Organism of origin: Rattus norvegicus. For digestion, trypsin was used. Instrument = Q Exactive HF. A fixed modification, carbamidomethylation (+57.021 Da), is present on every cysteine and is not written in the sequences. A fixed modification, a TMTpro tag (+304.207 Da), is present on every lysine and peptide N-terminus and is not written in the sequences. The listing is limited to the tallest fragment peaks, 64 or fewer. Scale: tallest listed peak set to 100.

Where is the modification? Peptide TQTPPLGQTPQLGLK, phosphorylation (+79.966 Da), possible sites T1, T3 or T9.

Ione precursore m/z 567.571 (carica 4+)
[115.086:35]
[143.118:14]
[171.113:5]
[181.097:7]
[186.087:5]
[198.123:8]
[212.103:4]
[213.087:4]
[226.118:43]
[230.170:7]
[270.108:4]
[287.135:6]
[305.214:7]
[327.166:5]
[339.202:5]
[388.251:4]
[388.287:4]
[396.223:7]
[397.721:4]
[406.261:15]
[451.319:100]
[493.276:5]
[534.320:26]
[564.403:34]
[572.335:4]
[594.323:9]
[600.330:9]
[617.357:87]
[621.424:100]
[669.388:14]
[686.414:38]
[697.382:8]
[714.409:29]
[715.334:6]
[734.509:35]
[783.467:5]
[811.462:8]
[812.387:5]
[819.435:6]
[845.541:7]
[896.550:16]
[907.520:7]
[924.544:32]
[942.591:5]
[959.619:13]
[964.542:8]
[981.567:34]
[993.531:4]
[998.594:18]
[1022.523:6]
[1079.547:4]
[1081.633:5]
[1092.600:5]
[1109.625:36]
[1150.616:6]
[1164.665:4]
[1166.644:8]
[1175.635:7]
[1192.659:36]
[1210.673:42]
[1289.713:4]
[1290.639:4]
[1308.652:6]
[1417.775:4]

The modification sits at T3, so the peptide is TQT(+79.97)PPLGQTPQLGLK. b1 at 406.261 and b2 at 534.320 can be matched with the modification on T3, but not with it on T1. Judged by b3 at 715.334, b4 at 812.387 and b6 at 1022.523, the fit is to T3 and not to T9.

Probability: 99%
Fragment assignments: 451.319 y1 | 564.403 y2 | 621.424 y3 | 734.509 y4 | 959.619 y6 | 406.261 b1 | 534.320 b2 | 715.334 b3 | 812.387 b4 | 1022.523 b6 | 1079.547 b7 | 1308.652 b9 | 845.541 y5-NH3 | 942.591 y6-NH3 | 617.357 b3-H3PO4 | 714.409 b4-H3PO4 | 811.462 b5-H3PO4 | 924.544 b6-H3PO4 | 981.567 b7-H3PO4 | 1109.625 b8-H3PO4 | 1210.673 b9-H3PO4 | 1290.639 b9-H2O | 143.118 internal LG-CO | 171.113 internal LG | 186.087 internal GQ | 198.123 internal PQ-CO | 226.118 internal PQ | 287.135 internal GQT | 327.166 internal QTP | 339.202 internal PQL | 396.223 internal PLGQ | 493.276 internal PPLGQ | 594.323 internal PPLGQT | 305.214 cleaved tag